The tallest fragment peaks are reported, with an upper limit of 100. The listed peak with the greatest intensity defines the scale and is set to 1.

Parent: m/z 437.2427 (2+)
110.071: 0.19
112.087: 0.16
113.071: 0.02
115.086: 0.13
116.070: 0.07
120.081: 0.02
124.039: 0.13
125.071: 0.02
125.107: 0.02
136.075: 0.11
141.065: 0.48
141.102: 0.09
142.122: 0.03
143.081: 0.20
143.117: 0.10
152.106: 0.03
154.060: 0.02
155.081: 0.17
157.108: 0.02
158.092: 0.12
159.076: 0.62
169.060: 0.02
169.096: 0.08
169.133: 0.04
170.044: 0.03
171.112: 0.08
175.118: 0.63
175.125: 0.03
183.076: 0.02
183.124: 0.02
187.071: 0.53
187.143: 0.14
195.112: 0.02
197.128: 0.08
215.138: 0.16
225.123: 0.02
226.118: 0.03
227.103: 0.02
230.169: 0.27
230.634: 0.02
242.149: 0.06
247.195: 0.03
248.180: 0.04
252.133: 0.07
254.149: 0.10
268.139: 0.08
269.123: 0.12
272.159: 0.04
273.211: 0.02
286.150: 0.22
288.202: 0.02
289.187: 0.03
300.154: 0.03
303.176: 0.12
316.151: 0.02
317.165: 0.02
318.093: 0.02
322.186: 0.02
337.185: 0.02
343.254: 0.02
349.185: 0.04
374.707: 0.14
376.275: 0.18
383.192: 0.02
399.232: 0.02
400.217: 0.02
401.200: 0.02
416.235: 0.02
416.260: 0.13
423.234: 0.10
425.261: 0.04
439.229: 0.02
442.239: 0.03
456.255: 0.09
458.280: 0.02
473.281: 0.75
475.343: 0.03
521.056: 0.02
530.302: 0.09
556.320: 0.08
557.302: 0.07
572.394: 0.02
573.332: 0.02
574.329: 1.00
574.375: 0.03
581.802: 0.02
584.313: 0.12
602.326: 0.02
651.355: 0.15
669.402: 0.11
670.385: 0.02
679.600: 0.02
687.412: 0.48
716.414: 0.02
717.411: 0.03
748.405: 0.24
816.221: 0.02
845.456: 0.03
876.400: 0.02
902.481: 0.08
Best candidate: GELTGLQR - 99%
Molecular formula: C36H64N12O13; Theoretical neutral mass: 872.4716 Da; Intensity explained: 57%; Cleavages seen: 6 of 7; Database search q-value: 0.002; Residues whose order the peaks leave open: G1-E2
What each peak is: 175.118 (y(1)); 303.176 (y(2)); 416.260 (y(3)); 473.281 (y(4)); 574.329 (y(5)); 687.412 (y(6)); 187.071 (b(2)); 300.154 (b(3)); 401.200 (b(4)); 157.108 (y(1)-H2O); 158.092 (y(1)-NH3); 286.150 (y(2)-NH3); 399.232 (y(3)-NH3); 456.255 (y(4)-NH3); 556.320 (y(5)-H2O); 557.302 (y(5)-NH3); 669.402 (y(6)-H2O); 670.385 (y(6)-NH3); 400.217 (y(7)-NH3(2+)); 169.060 (b(2)-H2O); 383.192 (b(4)-H2O); 159.076 (a(2)); 272.159 (a(3)); 143.117 (internal-GL-CO); 171.112 (internal-GL); 187.143 (internal-LT-CO); 197.128 (internal-LT-H2O); 215.138 (internal-LT); 242.149 (internal-LQ); 112.087 (imm. R-NH3)

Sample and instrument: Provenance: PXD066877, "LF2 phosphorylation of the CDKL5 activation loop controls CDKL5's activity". The origin of the sample is Chlamydomonas reinhardtii. Sample details: method: TMT 6-plex, Q Exactive Plus. Protease: trypsin. Fragmentation mode: HCD.